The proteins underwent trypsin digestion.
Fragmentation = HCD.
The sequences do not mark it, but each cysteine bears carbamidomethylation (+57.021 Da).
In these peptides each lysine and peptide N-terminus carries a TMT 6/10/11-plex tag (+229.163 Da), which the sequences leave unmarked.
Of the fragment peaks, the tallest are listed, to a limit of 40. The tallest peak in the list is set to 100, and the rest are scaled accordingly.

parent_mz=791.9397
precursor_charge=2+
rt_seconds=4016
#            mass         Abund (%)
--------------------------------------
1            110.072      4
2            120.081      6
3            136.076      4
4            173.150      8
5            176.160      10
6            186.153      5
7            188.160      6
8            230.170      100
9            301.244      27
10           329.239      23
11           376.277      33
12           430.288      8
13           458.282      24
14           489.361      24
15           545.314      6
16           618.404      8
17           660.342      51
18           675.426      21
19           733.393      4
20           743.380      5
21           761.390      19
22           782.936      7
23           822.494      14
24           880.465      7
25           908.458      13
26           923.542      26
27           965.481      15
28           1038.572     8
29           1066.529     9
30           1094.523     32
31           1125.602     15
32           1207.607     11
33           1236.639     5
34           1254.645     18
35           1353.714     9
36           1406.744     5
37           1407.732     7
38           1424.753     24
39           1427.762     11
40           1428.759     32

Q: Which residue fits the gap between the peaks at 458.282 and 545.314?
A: Subtraction gives 87.032, which matches the residue mass of serine (S) (87.032).

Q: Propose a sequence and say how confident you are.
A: {"VESDTFGELK": 0.99}

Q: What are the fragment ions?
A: imm F = 120.081, cleaved tag = 230.170, a1 = 301.244, b1 = 329.239, y1 = 376.277, a2 = 430.288, b2 = 458.282, y2 = 489.361, b3 = 545.314, y3 = 618.404, b4 = 660.342, y4 = 675.426, a5 = 733.393, b5-H2O = 743.380, b5 = 761.390, prec-H2O^2+ = 782.936, y5 = 822.494, a6 = 880.465, b6 = 908.458, y6 = 923.542, b7 = 965.481, y7 = 1038.572, a8 = 1066.529, b8 = 1094.523, y8 = 1125.602, b9 = 1207.607, y9-H2O = 1236.639, y9 = 1254.645